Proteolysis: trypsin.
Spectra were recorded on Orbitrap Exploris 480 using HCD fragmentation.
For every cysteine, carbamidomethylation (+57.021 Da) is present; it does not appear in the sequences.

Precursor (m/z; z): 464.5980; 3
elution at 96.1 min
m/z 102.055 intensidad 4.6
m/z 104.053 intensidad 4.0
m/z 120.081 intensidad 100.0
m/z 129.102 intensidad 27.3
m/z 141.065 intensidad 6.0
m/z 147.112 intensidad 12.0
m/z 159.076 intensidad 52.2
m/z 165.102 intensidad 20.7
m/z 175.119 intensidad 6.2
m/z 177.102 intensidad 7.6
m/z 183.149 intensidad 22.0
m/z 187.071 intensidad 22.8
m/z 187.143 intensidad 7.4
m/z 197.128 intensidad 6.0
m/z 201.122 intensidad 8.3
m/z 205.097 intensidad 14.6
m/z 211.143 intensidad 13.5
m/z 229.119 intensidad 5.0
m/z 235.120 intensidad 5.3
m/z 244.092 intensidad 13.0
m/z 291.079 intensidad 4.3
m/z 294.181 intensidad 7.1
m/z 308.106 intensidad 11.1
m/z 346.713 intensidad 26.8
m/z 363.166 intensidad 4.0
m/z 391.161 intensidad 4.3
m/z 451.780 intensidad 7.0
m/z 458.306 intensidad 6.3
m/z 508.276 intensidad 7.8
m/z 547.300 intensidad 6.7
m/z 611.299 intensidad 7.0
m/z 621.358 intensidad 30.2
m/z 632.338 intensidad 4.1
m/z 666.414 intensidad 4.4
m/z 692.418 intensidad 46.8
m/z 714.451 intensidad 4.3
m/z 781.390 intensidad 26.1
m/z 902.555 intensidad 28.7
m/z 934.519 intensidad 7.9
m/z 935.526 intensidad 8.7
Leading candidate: DAGFVPIPHIVAR, probability 0.99
Mods: none
Mass error: +0.0 ppm
Backbone bonds with an ion: 7 of 12
Order not fixed by the main ion series: D1-A2, P6-I7, P8-H9, I10-A12
Ion assignments: 120.08 (imm. F) | 159.08 (a2) | 175.12 (y1) | 177.10 (internal GF-CO) | 183.15 (internal PI-CO) | 187.07 (b2) | 197.13 (internal VP) | 205.10 (internal GF) | 211.14 (internal PI) | 235.12 (internal PH) | 244.09 (b3) | 346.71 (y6++) | 363.17 (a4) | 391.16 (b4) | 451.78 (y8++) | 458.31 (y4) | 692.42 (y6) | 902.56 (y8)